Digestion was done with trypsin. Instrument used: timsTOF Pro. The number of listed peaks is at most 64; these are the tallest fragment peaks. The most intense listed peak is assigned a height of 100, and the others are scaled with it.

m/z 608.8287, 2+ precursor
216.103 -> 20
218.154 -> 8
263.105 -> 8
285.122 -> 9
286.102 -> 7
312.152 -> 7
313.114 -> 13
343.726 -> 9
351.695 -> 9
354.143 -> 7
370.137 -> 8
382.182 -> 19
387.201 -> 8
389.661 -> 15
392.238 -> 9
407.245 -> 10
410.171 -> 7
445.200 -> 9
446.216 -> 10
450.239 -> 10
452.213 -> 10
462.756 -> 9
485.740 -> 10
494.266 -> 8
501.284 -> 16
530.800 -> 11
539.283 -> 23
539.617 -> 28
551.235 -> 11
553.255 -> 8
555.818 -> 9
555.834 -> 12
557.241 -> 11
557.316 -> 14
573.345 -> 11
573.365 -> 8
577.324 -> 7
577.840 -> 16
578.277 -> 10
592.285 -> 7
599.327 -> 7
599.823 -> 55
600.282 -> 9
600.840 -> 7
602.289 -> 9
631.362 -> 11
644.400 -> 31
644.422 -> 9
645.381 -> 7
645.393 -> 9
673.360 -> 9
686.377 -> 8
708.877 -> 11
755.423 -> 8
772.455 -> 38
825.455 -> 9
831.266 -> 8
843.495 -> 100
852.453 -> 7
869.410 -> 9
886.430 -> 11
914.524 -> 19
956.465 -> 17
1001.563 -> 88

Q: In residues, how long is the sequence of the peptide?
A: 12 residues long.

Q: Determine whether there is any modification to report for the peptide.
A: Yes, it carries deamidation on Q8.

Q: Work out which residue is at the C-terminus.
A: K (lysine).

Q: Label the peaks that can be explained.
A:
218.15: y2 +AK
573.37: y5 +Q[Deamidated]IL
644.40: y6 +A
772.46: y7 +Q
843.50: y8 +A
914.52: y9 +A
1001.56: y10 +S
501.28: y10++
445.20: b5
886.43: b9
755.42: y7-NH3
285.12: b3-H2O
286.10: b3-NH3
869.41: b9-NH3
599.82: precursor-H2O++

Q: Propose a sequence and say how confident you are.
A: TNSAAQAQ[Deamidated]ILAK, probability 95%

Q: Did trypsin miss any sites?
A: None present.

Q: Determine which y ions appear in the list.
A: y2, y5, y6, y7, y8, y9 and y10.

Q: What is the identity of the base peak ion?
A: For m/z 843.495, the assignment is y8: the last 8 residues (AQAQILAK), charge 1+.